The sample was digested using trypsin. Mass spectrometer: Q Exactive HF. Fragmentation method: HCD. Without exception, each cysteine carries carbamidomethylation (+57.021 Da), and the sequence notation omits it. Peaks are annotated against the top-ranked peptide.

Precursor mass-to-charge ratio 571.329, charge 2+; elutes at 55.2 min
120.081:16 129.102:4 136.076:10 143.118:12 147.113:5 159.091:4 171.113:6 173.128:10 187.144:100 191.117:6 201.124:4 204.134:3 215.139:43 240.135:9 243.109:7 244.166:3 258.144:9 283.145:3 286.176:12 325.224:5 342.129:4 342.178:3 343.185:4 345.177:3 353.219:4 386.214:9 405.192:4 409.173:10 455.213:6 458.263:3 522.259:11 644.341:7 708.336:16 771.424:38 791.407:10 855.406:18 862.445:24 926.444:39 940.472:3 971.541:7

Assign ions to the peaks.
771.424 → y7
143.118 → a2
386.214 → y7++
258.144 → b3
240.135 → b3-H2O
971.541 → y9
171.113 → b2
455.213 → internal IPED
147.113 → y1
129.102 → y1-H2O
353.219 → b4-H2O
342.129 → internal PED
204.134 → y2

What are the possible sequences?
  GLSIPEDILGK [confident]

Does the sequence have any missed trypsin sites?
It has none.

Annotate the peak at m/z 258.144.
The signal at m/z 258.144 is annotated b3: the first 3 residues (GLS), charge 1+.

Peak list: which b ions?
b2 and b3.